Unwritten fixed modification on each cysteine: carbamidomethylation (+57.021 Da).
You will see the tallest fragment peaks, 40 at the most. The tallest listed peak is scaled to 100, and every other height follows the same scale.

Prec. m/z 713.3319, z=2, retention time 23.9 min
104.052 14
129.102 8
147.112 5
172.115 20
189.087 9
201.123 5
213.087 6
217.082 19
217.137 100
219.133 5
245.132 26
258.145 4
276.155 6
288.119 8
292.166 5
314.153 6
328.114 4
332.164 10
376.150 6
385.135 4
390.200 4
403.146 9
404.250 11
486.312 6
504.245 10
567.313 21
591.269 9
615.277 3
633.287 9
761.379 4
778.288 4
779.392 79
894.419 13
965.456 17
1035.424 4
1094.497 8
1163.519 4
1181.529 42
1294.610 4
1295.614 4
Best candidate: MLSEADPDYKEK
Confidence: secure
Runners-up: -
PTMs: none | Formula: C61H96N14O23S | Monoisotopic mass: 1424.6493 Da | Mass error: -0.1 ppm | Cleavages seen: 10 of 11 | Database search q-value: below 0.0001 | Order taken from the database: P7-D8
Fragment annotation: 217.137 a2, 779.392 y6, 1181.529 y10, 245.132 b2, 567.313 y4, 217.082 int. SE, 965.456 y8, 104.052 immonium M, 894.419 y7, 404.250 y3, 504.245 int. PDYK, 332.164 b3, 403.146 int. SEAD, 591.269 y10++, 633.287 int. PDYKE, 189.087 int. SE-CO, 129.102 y1-H2O, 288.119 int. SEA, 1094.497 y9, 213.087 int. DP, 276.155 y2, 376.150 int. PDY, 314.153 b3-H2O, 292.166 int. YK, 147.112 y1, 201.123 int. LS, 258.145 y2-H2O, 761.379 y6-H2O, 390.200 y6++, 1163.519 y10-H2O, 1295.614 y11 isotope, 1294.610 y11, 328.114 int. DPD

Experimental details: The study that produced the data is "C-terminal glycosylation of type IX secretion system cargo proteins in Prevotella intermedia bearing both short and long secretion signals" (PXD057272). organism=Prevotella intermedia ATCC 25611 = DSM 20706. Digested with trypsin. Spectra were acquired on Orbitrap Fusion Lumos.